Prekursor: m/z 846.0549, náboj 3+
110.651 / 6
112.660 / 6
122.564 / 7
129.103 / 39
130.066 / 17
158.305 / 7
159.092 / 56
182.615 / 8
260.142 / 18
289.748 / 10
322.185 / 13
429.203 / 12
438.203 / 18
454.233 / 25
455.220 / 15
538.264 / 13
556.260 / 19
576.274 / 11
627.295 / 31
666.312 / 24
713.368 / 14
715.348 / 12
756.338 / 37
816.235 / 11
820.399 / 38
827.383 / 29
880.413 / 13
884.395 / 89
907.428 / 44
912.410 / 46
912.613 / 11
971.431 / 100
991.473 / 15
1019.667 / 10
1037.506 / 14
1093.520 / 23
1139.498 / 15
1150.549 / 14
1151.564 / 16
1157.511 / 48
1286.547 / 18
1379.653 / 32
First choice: MKPNIEPPEN[Deamidated]VEWSGAEASM[Oxidation]FR
Confidence: 60%
Other possibilities: none close
Identified fragments:
mz,ion
971.43,y9
884.40,y8
159.09,imm W
1157.51,y10
912.41,y16(2+)
907.43,y9-64
820.40,y8-64
756.34,y6
1379.65,b12
627.30,y5
827.38,y7
454.23,b8(2+)
556.26,y4
260.14,b2
1286.55,y11
1139.50,y10-18
713.37,b6
322.19,y2
576.27,b10(2+)

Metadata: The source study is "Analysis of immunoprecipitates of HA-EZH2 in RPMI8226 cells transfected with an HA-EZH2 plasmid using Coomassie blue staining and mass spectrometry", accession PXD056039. Derived from Homo sapiens. Digestion of the proteins employed trypsin. The fragmentation method was HCD, and the measurements were made on LTQ Orbitrap.